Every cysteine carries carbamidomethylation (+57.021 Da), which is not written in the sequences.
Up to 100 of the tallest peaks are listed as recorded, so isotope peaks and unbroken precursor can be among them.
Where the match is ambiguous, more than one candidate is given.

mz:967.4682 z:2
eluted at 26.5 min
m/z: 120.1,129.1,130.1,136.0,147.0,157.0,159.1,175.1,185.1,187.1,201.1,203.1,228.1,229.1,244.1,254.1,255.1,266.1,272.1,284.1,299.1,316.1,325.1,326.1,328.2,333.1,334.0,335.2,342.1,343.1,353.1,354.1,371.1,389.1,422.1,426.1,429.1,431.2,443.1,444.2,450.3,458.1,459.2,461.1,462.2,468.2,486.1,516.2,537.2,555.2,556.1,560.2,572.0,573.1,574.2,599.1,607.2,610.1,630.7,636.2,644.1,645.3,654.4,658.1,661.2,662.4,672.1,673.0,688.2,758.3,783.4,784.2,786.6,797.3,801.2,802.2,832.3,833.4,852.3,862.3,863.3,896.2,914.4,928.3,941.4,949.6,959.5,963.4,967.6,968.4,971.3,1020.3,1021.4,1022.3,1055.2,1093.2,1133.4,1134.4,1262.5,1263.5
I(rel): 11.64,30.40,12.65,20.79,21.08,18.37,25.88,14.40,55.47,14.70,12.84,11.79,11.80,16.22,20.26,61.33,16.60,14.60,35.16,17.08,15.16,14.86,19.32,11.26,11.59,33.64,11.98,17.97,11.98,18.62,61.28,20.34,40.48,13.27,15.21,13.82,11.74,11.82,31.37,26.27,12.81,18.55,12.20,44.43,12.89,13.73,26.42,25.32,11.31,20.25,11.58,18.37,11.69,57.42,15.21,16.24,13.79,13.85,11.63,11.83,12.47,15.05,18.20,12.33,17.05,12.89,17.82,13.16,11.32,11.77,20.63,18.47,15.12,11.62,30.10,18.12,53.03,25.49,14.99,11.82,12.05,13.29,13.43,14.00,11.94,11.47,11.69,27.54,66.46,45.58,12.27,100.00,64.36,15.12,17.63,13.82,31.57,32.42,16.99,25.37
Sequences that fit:
1) SPSVSDVEIGMGNTVQWK, 0.99
Modifications: none
Molecular formula: C83H132N22O29S
Error: -1.7 ppm
Protein: Protein transport protein SEC23 (Sec23, A0A0B4K5Z8)
Protein's organism: Drosophila melanogaster
Ions assigned:
1020.3,y9
1021.4,y9 isotope
254.1,b3-H2O
353.1,b4-H2O
573.1,b6
185.1,b2
832.3,y7
461.1,y3
371.1,b4
272.1,b3
333.1,y2
1133.4,y10
443.1,y3-H2O
801.2,b8
963.4,y8
159.1,W immonium
833.4,y7 isotope
147.0,y1
354.1,b4-H2O isotope
244.1,a3
555.2,b6-H2O
343.1,a4
458.1,b5
157.0,a2
560.2,y4
802.2,b8 isotope
661.2,y5
1262.5,y11
574.2,b6 isotope
316.1,y2-NH3
914.4,b9
896.2,b9-H2O
462.2,y3 isotope
644.1,a7 or y5-NH3
971.3,b10
758.3,y6-NH3

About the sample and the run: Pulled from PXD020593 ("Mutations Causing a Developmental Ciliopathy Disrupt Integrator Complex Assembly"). Species listed for the study: Drosophila melanogaster and Homo sapiens. Recorded for this sample: strain: S2. The digestion used trypsin. Acquired on Orbitrap Fusion. Low-resolution MS/MS; allow 0.5 m/z on fragment masses.